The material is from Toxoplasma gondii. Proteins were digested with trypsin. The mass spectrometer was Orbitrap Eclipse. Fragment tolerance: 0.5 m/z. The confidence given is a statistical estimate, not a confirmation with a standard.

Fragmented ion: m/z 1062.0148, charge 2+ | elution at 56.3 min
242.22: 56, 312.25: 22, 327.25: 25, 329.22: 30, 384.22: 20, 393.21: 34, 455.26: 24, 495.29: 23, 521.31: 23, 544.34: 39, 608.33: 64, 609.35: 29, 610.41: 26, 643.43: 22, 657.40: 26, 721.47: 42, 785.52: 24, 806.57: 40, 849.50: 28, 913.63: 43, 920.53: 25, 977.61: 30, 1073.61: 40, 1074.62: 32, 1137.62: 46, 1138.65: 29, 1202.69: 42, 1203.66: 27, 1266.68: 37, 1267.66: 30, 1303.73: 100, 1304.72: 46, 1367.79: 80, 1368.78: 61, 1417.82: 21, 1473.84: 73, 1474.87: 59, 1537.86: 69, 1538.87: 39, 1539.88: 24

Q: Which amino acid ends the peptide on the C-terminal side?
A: Residue: arginine (R).

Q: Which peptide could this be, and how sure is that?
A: IQSGSLGLTEC[+57.0215]GAQLSQAM[+15.9949]R (confident, 99%)

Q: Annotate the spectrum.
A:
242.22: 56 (b2), 312.25: 22 (b3-NH3), 327.25: 25 (unknown), 329.22: 30 (b3), 384.22: 20 (unknown), 393.21: 34 (y3), 455.26: 24 (b5-H2O), 495.29: 23 (unknown), 521.31: 23 (y4), 544.34: 39 (unknown), 608.33: 64 (y5), 609.35: 29 (y5 M+1), 610.41: 26 (unknown), 643.43: 22 (b7), 657.40: 26 (unknown), 721.47: 42 (y6), 785.52: 24 (unknown), 806.57: 40 (unknown), 849.50: 28 (y7), 913.63: 43 (unknown), 920.53: 25 (y8), 977.61: 30 (y9), 1073.61: 40 (unknown), 1074.62: 32 (unknown), 1137.62: 46 (y10), 1138.65: 29 (y10 M+1), 1202.69: 42 (unknown), 1203.66: 27 (unknown), 1266.68: 37 (y11), 1267.66: 30 (y11 M+1), 1303.73: 100 (unknown), 1304.72: 46 (unknown), 1367.79: 80 (y12), 1368.78: 61 (y12 M+1), 1417.82: 21 (unknown), 1473.84: 73 (unknown), 1474.87: 59 (unknown), 1537.86: 69 (y14), 1538.87: 39 (y14 M+1), 1539.88: 24 (unknown)

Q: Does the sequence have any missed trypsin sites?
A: Missed sites: 0.

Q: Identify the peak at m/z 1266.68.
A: You are looking at y11 at m/z 1266.68, which corresponds to the last 11 residues (ECGAQLSQAMR), charge 1+.